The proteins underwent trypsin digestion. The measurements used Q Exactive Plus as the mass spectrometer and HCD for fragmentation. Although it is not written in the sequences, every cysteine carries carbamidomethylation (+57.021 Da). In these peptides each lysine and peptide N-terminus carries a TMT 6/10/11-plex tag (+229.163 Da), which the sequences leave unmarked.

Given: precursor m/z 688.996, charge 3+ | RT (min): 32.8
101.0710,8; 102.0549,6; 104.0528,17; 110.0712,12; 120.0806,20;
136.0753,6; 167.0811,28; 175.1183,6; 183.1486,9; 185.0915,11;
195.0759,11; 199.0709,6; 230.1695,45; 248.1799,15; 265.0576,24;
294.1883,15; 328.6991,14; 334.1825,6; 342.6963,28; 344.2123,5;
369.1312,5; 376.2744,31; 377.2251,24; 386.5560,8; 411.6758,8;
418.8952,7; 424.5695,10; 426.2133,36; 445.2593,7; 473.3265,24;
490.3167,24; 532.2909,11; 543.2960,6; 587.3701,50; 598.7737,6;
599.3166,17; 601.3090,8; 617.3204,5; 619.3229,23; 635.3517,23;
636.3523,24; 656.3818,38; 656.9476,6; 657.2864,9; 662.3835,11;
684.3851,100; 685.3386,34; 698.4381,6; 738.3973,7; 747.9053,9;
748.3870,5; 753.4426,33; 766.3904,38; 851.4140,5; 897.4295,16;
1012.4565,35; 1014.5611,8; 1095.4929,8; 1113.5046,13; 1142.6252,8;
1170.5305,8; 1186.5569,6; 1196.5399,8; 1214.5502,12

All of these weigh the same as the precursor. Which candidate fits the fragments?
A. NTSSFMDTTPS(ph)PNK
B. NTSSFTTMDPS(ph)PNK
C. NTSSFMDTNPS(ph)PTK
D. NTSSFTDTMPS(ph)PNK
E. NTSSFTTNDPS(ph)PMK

NTSSFMDTTPS(ph)PNK, choice A. How many b and y ions does each candidate match? 15 for A, 12 for B, 9 for C, 12 for D and 6 for E.

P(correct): 99%
Peak labels:
104.0528  immonium M
120.0806  immonium F
230.1695  intact tag
265.0576  internal-PS(ph)
294.1883  y3^2
328.6991  y4-H3PO4^2
344.2123  b1
376.2744  y1
377.2251  y5-H3PO4^2
426.2133  y5^2
445.2593  b2
490.3167  y2
532.2909  b3
587.3701  y3
601.3090  b4-H2O
619.3229  b4
738.3973  a5
748.3870  b5-H2O
753.4426  y5-H3PO4
766.3904  b5
851.4140  y5
897.4295  b6
1012.4565  b7
1095.4929  b8-H2O
1113.5046  b8
1186.5569  a9
1196.5399  b9-H2O
1214.5502  b9